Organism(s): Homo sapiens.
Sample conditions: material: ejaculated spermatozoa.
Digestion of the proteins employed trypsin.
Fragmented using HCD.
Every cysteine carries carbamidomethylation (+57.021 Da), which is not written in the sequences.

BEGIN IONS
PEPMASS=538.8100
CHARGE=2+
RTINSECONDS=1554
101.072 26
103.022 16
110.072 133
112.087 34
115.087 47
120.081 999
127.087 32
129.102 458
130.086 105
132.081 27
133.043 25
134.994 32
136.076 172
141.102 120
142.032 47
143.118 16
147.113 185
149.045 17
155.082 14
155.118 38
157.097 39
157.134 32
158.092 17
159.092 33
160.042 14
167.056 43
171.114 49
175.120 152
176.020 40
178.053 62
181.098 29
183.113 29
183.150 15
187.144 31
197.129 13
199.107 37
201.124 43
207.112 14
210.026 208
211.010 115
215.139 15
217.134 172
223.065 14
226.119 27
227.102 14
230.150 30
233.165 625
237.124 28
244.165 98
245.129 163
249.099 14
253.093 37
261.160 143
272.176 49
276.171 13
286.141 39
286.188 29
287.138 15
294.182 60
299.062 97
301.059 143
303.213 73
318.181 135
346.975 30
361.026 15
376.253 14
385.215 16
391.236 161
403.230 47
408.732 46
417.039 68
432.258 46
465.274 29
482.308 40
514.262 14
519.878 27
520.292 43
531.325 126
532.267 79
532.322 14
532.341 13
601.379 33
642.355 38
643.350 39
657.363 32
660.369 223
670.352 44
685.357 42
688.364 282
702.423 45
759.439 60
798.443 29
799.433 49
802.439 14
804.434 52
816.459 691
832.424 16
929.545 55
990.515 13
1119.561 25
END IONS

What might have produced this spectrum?
FLGVEVERK
Match confidence: 99%
Not ruled out: none found

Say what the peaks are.
- 112.087: imm R-17
- 120.081: imm F
- 129.102: y1-18
- 130.086: y1-17
- 143.118: internal LG-28
- 147.113: y1
- 157.097: internal GV
- 171.114: internal LG
- 233.165: a2
- 261.160: b2
- 286.141: internal GVE
- 286.188: y2-17
- 303.213: y2
- 318.181: b3
- 408.732: y7^2
- 432.258: y3
- 465.274: y8^2
- 514.262: internal EVER
- 531.325: y4
- 642.355: y5-18
- 660.369: y5
- 759.439: y6
- 798.443: y7-18
- 799.433: y7-17
- 816.459: y7
- 929.545: y8
Likely co-fragmented peptide: IWPTECQTGQLKR, 3+, precursor 539.61. Ions: y1 175.120, y5 601.379, y6 702.423, y8 990.515, y9 1119.561